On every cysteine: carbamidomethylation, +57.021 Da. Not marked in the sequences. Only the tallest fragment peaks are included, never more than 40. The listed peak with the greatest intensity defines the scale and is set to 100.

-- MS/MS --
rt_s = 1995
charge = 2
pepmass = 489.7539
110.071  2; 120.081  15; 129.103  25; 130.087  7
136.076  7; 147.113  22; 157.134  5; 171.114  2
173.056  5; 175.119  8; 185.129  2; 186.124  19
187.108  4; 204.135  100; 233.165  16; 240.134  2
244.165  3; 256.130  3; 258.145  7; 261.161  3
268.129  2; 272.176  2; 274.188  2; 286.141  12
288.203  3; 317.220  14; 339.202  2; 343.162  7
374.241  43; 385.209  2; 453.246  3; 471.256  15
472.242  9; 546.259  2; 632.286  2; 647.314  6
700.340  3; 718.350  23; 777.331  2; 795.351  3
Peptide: FIATQNER (prob. 0.98)
Theoretical neutral mass: 977.4930 Da
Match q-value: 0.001
Taxon: Bombyx mori
Residues whose order the peaks leave open: F1-I2, Q5-E7
Assignments: 718.350 [y6], 233.165 [a2], 120.081 [Imm-F], 175.119 [y1], 647.314 [y5], 261.161 [b2], 700.340 [y6-H2O], 546.259 [y4]

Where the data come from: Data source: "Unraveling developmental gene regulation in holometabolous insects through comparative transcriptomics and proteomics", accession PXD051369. Biological source: Bombyx mori. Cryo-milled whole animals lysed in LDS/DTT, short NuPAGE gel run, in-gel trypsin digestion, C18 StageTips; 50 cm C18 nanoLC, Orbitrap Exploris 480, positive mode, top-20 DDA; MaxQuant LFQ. Sample details: material: whole animal; time: pupa, day 3 post-pupation; stage: pupa. Proteins were proteolysed with trypsin. Spectra were acquired by HCD fragmentation; the instrument was Orbitrap Exploris 480.